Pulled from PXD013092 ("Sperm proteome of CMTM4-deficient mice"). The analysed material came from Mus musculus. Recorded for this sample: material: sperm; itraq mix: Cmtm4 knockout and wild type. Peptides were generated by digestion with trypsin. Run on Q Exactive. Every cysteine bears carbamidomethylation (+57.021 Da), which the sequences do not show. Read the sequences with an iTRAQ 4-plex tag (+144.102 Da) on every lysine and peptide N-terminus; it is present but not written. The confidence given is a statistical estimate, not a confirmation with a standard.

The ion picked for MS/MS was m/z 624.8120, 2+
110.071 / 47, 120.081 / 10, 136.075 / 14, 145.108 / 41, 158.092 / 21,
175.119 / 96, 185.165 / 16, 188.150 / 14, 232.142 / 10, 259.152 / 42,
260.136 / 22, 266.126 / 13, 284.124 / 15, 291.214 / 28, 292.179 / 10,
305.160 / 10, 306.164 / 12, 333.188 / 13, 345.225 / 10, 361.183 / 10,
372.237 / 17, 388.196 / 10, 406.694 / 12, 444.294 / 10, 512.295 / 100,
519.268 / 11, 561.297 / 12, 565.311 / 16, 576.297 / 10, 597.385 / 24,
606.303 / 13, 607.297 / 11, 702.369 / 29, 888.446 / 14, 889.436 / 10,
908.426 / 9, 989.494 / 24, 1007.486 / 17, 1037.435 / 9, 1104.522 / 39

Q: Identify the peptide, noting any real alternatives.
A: DTWHQVYR - very high

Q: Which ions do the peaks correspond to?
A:
110.07,H immonium
136.08,Y immonium
145.11,intact tag
158.09,y1-NH3
175.12,y1
232.14,a1
260.14,b1
333.19,a2
361.18,b2
406.69,b5 2+
519.27,a3
565.31,y4
702.37,y5
888.45,y6
989.49,y7